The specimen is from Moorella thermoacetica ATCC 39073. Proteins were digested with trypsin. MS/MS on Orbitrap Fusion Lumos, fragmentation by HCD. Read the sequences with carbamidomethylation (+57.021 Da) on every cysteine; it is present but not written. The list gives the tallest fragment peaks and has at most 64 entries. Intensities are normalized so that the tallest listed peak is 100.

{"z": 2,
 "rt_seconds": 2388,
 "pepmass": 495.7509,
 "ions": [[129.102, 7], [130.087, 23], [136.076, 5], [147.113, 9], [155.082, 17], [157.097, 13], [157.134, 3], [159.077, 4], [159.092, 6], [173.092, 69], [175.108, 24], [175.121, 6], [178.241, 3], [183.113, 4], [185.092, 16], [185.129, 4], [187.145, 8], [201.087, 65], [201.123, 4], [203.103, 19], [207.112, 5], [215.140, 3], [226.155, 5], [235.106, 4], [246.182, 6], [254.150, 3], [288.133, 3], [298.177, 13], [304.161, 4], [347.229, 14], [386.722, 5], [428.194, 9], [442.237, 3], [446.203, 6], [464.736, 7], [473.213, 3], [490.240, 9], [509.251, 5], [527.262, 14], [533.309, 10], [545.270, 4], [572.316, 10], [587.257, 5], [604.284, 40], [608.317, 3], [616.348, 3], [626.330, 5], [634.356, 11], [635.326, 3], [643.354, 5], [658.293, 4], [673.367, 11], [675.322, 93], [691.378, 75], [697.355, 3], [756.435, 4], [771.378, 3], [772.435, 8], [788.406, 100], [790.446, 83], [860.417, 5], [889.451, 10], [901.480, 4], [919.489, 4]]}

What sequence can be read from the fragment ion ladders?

For precursor m/z 495.7509 and charge 2+: neutral mass 989.487 Da.

Starting from water plus a proton (19.018), the y series reads from the C-terminus:
y1 175.121: +156.103 = R
y2 304.161: +129.040 = E
y3 490.240: +186.079 = W
y4 604.284: +114.044 = N
y5 675.322: +71.038 = A
y6 788.406: +113.084 = L/I
y7 889.451: +101.045 = T
Interval from the last y ion to the full peptide (MH+): 101.04 = T

The peptide assignment is TTLANWER, for which the calculated mass is 989.493 Da. The ladders do not distinguish L from I.

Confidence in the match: 0.90
Assigned peaks: immonium W (159.092), a2 (175.108), y1 (175.121), b2-H2O (185.092), b2 (203.103), b3-H2O (298.177), y2 (304.161), y3-NH3 (473.213), y3 (490.240), y4-NH3 (587.257), y4 (604.284), y5-NH3 (658.293), y5 (675.322), y6-NH3 (771.378), y6 (788.406), y7 (889.451)